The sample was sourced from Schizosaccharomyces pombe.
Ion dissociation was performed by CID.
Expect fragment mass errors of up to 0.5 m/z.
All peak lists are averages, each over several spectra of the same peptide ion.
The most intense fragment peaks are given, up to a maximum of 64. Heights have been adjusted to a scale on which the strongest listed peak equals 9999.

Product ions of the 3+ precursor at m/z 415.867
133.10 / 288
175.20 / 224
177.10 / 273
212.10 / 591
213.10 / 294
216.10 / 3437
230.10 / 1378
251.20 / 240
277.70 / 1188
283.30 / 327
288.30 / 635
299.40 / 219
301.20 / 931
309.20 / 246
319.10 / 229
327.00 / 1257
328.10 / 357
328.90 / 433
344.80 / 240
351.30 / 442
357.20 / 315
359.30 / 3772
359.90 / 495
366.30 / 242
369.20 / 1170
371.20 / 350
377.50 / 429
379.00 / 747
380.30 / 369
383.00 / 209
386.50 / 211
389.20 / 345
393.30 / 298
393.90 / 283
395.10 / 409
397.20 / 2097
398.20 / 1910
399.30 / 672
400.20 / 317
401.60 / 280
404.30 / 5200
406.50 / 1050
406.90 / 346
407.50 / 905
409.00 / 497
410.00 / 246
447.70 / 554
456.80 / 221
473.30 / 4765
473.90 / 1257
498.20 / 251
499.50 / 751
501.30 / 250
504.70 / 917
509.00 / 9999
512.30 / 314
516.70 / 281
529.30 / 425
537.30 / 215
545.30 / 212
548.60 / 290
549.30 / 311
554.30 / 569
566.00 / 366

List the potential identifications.
DNAIDYHELR [0.99]

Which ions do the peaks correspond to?
y8++ (509.00) | y7++ (473.30) | y5++ (359.30) | b4-NH3+ (397.20) | b2+ (230.10) | y4++ (277.70) | b7-H2O++ (406.50) | b3+ (301.20) | y2+ (288.30) | y4+ (554.30) | b5+ (529.30) | y1+ (175.20)

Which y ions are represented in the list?
y1, y2, y4, y5, y7 and y8.

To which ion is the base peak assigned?
m/z 509.00 is identified as y8++, representing the last 8 residues (AIDYHELR), charge 2+.